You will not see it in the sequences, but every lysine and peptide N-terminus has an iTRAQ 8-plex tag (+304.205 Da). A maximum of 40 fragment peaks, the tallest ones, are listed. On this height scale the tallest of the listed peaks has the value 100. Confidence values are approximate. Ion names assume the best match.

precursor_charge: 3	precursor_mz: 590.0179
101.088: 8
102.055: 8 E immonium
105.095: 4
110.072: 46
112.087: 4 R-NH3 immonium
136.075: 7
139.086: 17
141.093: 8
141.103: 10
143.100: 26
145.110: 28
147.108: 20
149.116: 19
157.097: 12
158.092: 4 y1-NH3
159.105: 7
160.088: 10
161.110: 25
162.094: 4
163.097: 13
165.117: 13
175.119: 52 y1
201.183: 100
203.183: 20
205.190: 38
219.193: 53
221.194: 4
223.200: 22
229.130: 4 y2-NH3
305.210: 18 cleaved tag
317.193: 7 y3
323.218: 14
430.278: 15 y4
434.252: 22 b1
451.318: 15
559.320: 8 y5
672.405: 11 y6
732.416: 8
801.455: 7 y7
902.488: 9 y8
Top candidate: EKTELEIAAR
Probability: 99%
Could also be: none in contention
Modified residues: only the fixed ones; Chemical formula: C63[13C]14H134N20[15N]2O24; Mass error: -1.9 ppm; Bond coverage: 8 of 9; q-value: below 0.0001; Protein match: V-type proton ATPase subunit D (A0A3Q1G6C8); Species: Acanthochromis polyacanthus; Neutral mass: 1767.032 Da

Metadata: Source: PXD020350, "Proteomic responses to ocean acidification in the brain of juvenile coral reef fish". Material from Acanthochromis polyacanthus was analysed. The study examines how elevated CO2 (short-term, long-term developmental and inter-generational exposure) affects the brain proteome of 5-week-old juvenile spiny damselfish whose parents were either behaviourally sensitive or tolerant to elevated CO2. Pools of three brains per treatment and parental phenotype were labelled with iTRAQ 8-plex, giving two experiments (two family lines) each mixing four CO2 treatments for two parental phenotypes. The protease here was trypsin. Spectra were acquired on Q Exactive HF.